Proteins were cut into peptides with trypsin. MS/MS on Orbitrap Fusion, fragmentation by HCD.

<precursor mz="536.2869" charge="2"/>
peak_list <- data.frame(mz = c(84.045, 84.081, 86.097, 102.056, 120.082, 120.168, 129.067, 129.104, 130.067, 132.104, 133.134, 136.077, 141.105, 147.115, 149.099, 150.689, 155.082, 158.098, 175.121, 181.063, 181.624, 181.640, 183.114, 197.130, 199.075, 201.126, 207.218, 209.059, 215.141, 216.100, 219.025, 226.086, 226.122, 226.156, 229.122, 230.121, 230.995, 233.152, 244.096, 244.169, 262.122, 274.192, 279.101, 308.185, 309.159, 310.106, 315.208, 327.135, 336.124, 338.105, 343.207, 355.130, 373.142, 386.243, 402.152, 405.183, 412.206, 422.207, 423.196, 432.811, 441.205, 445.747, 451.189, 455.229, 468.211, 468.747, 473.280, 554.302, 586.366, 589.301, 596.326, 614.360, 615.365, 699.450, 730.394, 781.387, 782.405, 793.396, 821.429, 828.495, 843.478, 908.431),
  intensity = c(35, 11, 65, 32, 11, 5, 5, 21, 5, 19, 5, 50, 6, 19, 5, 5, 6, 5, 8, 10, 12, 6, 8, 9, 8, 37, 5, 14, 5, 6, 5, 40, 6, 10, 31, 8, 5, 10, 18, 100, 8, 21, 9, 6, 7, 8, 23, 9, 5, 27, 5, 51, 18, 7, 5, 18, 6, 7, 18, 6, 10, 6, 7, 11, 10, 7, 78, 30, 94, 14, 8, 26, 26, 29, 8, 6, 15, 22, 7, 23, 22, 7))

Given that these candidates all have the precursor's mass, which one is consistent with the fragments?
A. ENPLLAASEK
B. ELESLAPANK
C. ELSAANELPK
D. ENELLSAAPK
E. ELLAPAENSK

D
The b and y ion matches total 3 for A, 1 for B, 2 for C, 10 for D and 1 for E.

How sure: 99%
Fragment ions: 84.045 = immonium E-H2O; 84.081 = immonium K-NH3; 86.097 = immonium L/I; 102.056 = a1; 129.104 = y1-H2O; 147.115 = y1; 183.114 = int. LS-H2O; 201.126 = int. LS; 216.100 = a2; 226.086 = b2-H2O; 226.156 = y2-H2O; 244.096 = b2; 244.169 = y2; 315.208 = y3; 355.130 = b3-H2O; 373.142 = b3; 386.243 = y4; 468.211 = b4-H2O; 473.280 = y5; 586.366 = y6; 699.450 = y7; 828.495 = y8